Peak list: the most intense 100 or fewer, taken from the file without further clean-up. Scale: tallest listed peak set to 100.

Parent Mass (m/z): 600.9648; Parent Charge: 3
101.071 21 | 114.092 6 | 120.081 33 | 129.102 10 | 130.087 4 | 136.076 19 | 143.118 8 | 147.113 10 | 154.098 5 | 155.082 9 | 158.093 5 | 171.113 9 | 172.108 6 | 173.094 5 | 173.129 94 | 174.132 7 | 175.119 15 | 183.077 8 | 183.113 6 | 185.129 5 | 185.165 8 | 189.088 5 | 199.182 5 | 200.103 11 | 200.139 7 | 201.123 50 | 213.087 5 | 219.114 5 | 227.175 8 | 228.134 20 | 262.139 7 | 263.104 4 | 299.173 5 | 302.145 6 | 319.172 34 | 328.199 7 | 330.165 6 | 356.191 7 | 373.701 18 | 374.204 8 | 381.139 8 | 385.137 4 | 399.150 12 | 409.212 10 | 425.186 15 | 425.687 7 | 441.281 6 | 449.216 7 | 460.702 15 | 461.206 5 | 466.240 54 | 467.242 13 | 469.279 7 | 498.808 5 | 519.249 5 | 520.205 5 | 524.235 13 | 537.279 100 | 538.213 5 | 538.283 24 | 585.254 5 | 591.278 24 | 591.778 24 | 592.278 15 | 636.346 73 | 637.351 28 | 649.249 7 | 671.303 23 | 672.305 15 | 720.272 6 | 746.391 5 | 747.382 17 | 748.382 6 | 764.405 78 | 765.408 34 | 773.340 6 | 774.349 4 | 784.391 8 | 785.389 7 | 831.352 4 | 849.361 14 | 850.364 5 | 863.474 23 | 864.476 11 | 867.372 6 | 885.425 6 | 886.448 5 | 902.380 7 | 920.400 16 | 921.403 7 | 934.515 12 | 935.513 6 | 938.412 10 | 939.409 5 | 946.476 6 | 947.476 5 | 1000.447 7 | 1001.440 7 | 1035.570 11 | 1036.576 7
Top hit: TVETDGYTAVQVAFGSR (almost certain)
Modified residues: none
Molecular formula: C78H121N21O28
Theoretical neutral mass: 1799.8690 Da
Error: +2.0 ppm
Source protein: Large ribosomal subunit protein uL3 (rplC, Q2SU27)
Residues: 40-56
Neutral mass: 1799.873 Da
Order not fixed by the main ion series: T1-V2, T4-Y7, G15-S16
Fragment annotation: 175.12 -> y1 +R; 319.17 -> y3 +GS; 466.24 -> y4 +F; 537.28 -> y5 +A; 636.35 -> y6 +V; 764.41 -> y7 +Q; 863.47 -> y8 +V; 934.52 -> y9 +A; 1035.57 -> y10 +T; 201.12 -> b2 +TV; 330.17 -> b3 +E; 867.37 -> b8; 938.41 -> b9 +A; 158.09 -> y1-NH3; 302.15 -> y3-NH3; 449.22 -> y4-NH3; 746.39 -> y7-H2O; 747.38 -> y7-NH3; 373.70 -> y7-H2O++; 183.11 -> b2-H2O; 585.25 -> b6-H2O; 849.36 -> b8-H2O; 920.40 -> b9-H2O; 173.13 -> a2; 143.12 -> internal AV-CO; 155.08 -> internal TA-H2O; 171.11 -> internal AV; 173.09 -> internal TA; 200.14 -> internal VQ-CO; 219.11 -> internal AF; 228.13 -> internal VQ; 299.17 -> internal AVQ; 101.07 -> immonium Q; 120.08 -> immonium F; 136.08 -> immonium Y; 174.13 -> a2 M+1; 374.20 -> y7-H2O++ M+1; 467.24 -> y4 M+1; 538.28 -> y5 M+1; 637.35 -> y6 M+1; 748.38 -> y7-NH3 M+1; 765.41 -> y7 M+1; 850.36 -> b8-H2O M+1; 864.48 -> y8 M+1; 921.40 -> b9-H2O M+1; 935.51 -> y9 M+1; 939.41 -> b9 M+1; 1036.58 -> y10 M+1

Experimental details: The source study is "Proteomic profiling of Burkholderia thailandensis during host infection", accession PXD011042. The study covers Homo sapiens and Burkholderia thailandensis. Sample conditions: extract: total lysate (input); fraction: gel band 9. Digestion enzyme: trypsin. Mass spectrometer used: Q Exactive.